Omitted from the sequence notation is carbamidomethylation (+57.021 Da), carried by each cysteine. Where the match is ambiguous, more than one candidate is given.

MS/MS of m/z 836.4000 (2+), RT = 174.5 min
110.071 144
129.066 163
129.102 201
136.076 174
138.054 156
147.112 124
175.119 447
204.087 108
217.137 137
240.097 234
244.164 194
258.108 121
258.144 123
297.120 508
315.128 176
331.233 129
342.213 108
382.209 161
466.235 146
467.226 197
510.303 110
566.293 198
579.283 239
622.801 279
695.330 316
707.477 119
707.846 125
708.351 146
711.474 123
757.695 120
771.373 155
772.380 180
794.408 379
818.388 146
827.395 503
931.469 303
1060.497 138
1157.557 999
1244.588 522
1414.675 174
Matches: {"EQGLSPEHVEVYER": "99%"}
PTMs: none; Formula: C72H110N20O26; Theoretical neutral mass: 1670.7900 Da; Intensity explained: 73%; Cleavages seen: 11 of 13; Taxon: Homo sapiens; Neutral mass: 1670.785 Da; Order taken from the database: E1-Q2, Y12-E13
Fragment assignments:
  110.071 imm H
  136.076 imm Y
  175.119 y1
  240.097 b2-H2O
  258.108 b2
  258.144 int(GLS)
  297.120 b3-H2O
  315.128 b3
  466.235 y7 2+
  467.226 y3
  566.293 y4
  579.283 y9 2+
  622.801 y10 2+
  695.330 y5
  707.846 y12 2+
  708.351 y12 2+ iso1
  794.408 y6
  827.395 p-H2O 2+
  931.469 y7
  1060.497 y8
  1157.557 y9
  1244.588 y10
  1414.675 y12

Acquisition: The sample is from Homo sapiens. Conditions of this sample: material: ejaculated spermatozoa. Tandem mass spectra were obtained by HCD.